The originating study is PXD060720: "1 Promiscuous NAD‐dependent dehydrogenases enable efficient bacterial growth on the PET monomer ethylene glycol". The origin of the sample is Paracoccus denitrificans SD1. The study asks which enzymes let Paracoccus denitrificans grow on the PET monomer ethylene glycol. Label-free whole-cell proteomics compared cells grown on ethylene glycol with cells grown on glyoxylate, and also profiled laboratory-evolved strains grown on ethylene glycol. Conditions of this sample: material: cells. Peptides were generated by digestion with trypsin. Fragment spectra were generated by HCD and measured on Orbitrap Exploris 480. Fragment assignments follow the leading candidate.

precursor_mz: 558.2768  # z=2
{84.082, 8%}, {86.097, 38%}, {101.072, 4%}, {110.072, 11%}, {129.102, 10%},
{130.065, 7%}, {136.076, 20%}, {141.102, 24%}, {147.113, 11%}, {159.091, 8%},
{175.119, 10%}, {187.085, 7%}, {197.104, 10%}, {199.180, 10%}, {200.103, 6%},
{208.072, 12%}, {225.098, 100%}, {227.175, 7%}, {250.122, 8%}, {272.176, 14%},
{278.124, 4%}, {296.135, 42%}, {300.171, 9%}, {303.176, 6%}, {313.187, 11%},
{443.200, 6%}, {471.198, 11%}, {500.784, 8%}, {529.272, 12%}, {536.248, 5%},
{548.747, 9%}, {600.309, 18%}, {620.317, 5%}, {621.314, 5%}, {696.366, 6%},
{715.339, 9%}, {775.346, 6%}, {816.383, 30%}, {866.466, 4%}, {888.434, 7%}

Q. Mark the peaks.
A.
imm L/I 86.097
imm Q 101.072
imm W 159.091
y1 175.119
a2 272.176
b2 300.171
y2 303.176
y4 529.272
y5 600.309
y6 715.339
y7 816.383

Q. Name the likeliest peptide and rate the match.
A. LWTDAPEQR
Confidence in the match: very strong, 99%
Close rivals: none found

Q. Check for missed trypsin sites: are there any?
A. It has none.

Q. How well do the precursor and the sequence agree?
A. A theoretical m/z of 558.2776 puts the error at -1.5 ppm.

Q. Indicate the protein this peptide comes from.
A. DNA replication and repair protein RecF (recF, A1B5X5), residues 120 to 128.

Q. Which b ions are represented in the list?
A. b2.